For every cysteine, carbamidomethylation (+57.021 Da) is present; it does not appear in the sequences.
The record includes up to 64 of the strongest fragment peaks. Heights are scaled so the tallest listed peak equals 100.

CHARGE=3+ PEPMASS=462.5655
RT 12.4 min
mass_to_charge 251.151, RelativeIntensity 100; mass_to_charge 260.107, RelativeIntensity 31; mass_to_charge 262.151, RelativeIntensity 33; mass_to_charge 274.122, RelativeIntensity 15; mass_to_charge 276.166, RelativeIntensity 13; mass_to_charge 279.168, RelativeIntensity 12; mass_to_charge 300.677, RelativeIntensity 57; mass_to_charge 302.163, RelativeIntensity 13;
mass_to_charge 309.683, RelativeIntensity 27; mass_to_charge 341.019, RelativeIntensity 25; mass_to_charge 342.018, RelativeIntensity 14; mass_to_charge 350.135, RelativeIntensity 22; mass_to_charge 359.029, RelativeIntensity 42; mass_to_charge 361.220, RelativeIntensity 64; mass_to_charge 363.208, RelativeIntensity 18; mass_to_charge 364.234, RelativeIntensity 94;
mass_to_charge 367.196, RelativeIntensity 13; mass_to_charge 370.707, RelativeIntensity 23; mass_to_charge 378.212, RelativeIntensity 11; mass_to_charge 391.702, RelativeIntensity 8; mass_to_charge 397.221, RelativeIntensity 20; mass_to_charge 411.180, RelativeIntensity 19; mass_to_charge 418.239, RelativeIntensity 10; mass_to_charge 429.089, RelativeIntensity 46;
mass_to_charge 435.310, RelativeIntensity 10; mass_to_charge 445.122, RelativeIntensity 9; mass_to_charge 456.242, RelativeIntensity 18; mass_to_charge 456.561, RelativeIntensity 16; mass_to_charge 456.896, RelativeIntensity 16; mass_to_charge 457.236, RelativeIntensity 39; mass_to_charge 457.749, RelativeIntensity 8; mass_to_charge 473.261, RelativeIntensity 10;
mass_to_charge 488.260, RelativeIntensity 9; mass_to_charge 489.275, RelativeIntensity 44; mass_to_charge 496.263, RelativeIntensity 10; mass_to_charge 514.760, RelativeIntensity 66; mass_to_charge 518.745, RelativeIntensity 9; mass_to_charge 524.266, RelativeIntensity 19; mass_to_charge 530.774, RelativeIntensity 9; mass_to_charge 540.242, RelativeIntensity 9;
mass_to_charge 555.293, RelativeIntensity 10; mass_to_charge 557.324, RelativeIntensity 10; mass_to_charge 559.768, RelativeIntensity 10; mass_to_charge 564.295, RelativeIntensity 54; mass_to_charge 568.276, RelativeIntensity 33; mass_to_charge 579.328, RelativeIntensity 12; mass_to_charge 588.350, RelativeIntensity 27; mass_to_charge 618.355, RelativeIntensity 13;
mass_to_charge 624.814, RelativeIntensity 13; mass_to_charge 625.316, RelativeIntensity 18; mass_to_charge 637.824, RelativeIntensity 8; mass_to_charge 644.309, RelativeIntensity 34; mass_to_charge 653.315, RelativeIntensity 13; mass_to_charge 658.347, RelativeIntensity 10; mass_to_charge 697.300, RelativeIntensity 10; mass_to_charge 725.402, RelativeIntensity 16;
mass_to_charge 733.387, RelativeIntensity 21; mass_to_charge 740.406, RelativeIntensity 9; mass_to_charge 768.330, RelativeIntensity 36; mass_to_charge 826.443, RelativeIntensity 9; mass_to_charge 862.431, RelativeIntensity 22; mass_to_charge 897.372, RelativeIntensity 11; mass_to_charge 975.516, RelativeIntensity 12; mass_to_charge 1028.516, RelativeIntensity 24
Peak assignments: 251.15 = b2, 262.15 = y2, 300.68 = y5-H2O^2+, 309.68 = y5^2+, 361.22 = y3, 367.20 = y6^2+, 411.18 = b3, 456.56 = prec-H2O^3+, 456.90 = prec-NH3^3+, 488.26 = y8^2+, 524.27 = b4, 559.77 = y9-NH3^2+, 568.28 = y9^2+, 618.36 = y5, 624.81 = y10^2+, 625.32 = a5, 653.32 = b5, 733.39 = y6, 768.33 = b6, 862.43 = y7, 897.37 = b7, 975.52 = y8
Candidate sequences:
1. HLCLEDEKVSR, 0.99
PTMs: only the fixed ones | Molecular formula: C57H96N18O20S | Theoretical neutral mass: 1384.6769 Da | Error: -1.6 ppm | Bonds covered: 9 of 10 | From protein: FHA domain/TonB domain protein (MXAN_4867, Q1D2U8) | Residues: 35-45 | Species: Myxococcus xanthus | Specificity: one end was not made by the enzyme | Residues the ladder does not order: S10-R11

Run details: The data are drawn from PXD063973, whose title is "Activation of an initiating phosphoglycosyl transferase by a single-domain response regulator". The specimen is from Myxococcus xanthus DK 1622. Conditions of this sample: strain: DK1622 background; material: cells. Protein digestion was performed with trypsin. Which instrument and fragmentation? Orbitrap Exploris 480 and HCD.